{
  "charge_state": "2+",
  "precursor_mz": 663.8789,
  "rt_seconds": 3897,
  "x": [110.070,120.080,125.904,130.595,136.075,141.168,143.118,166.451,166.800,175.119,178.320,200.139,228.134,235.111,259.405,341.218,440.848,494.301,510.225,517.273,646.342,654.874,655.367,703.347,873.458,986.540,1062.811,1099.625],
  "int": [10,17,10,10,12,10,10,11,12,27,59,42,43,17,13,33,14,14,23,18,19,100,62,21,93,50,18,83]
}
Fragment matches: 654.874 precursor-H2O^2, 873.458 y(7), 1099.625 y(9), 655.367 precursor-NH3^2, 986.540 y(8), 228.134 b(2), 200.139 a(2), 341.218 b(3), 175.119 y(1), 703.347 y(5), 494.301 b(5)-NH3, 136.075 immonium Y, 110.070 immonium H
Shortlist:
- QVLLGLDYIHR [0.95]
PTMs: none
Precursor error: -1.7 ppm
Cleavages seen: 5 of 10
Order not fixed by the main ion series: Q1-V2, G5-L6, D7-H10

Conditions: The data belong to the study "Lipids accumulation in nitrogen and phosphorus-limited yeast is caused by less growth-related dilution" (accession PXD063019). Species listed for the study: Yarrowia lipolytica and Rhodotorula toruloides. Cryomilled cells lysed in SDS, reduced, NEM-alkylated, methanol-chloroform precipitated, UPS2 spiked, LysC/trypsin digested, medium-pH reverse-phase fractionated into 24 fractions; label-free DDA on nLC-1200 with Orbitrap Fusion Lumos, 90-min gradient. Sample details: strain: IFO0880; material: cells; method: label-free data-dependent acquisition, Orbitrap Fusion Lumos. Protein cleavage by trypsin. Fragmentation was done with HCD.